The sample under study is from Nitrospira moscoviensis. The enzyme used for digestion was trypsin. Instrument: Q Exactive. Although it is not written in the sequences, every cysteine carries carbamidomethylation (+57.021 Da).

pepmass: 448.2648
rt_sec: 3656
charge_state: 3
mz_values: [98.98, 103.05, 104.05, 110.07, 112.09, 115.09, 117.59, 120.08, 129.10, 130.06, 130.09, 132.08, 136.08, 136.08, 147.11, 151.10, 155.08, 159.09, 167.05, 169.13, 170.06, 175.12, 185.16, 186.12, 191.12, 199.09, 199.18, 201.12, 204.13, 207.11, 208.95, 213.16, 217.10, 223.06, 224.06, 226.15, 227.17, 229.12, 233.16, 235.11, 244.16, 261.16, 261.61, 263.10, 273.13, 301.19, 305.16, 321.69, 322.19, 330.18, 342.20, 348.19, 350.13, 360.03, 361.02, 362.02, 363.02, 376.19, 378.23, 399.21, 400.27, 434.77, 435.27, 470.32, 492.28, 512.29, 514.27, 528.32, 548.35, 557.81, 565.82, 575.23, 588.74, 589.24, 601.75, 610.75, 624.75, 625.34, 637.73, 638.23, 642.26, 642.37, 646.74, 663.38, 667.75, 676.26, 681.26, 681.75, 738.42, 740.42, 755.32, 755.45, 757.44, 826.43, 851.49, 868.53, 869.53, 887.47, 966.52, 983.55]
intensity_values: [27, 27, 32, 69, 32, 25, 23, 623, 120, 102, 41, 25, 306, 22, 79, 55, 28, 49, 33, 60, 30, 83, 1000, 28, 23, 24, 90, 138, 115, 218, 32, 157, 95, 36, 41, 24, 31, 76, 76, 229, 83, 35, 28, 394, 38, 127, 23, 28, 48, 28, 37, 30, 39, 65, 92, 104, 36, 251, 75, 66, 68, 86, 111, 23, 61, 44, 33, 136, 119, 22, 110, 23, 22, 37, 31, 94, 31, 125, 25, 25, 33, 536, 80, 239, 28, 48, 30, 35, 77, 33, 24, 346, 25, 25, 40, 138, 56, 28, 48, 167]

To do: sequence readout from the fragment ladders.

Neutral precursor mass: 1341.773 Da, from m/z 448.2648 at charge 3+.

In the y series, reading runs from the C-terminus and begins at water plus a proton (19.018):
y1 147.11: +128.09 = K
y2 244.16: +97.05 = P
y3 400.27: +156.11 = R
y4 528.32: +128.05 = Q
y5 642.37: +114.05 = N
y6 755.45: +113.08 = L/I
y7 868.53: +113.08 = L/I
y8 983.55: +115.02 = D
Delta mass, final y ion to intact peptide (MH+): 359.23 = residues left unassigned

The steps fix {359.23}DLLNQRPK, where a mass stands for residues that they leave open. L = Leu or Ile.

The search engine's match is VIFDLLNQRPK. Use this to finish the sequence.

VIF accounts for the 359.23 gap (calc. 359.221).
The whole peptide comes to 1341.777 Da, against 1341.773 measured.

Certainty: 0.99
Ions assigned: 147.11 = y(1)+, 244.16 = y(2)+, 400.27 = y(3)+, 528.32 = y(4)+, 642.37 = y(5)+, 321.69 = y(5)++, 755.45 = y(6)+, 378.23 = y(6)++, 868.53 = y(7)+, 434.77 = y(7)++, 983.55 = y(8)+, 492.28 = y(8)++, 565.82 = y(9)++, 213.16 = b(2)+, 129.10 = y(1)-H2O+, 130.09 = y(1)-NH3+, 226.15 = y(2)-H2O+, 625.34 = y(5)-NH3+, 738.42 = y(6)-NH3+, 185.16 = a(2)+, 199.18 = internal-LL-CO, 201.12 = internal-DL-CO, 227.17 = internal-LL, 229.12 = internal-DL, 233.16 = internal-IF-CO, 261.16 = internal-IF, 263.10 = internal-FD, 342.20 = internal-DLL, 376.19 = internal-IFD, 399.21 = internal-NQR, 512.29 = internal-LNQR, 112.09 = imm R-NH3, 120.08 = imm F
Another precursor seems to contribute: AYDLLFR [z=2] - 175.12 = y(1)+, 235.11 = b(2)+, 322.19 = y(2)+, 350.13 = b(3)+, 435.27 = y(3)+, 548.35 = y(4)+, 663.38 = y(5)+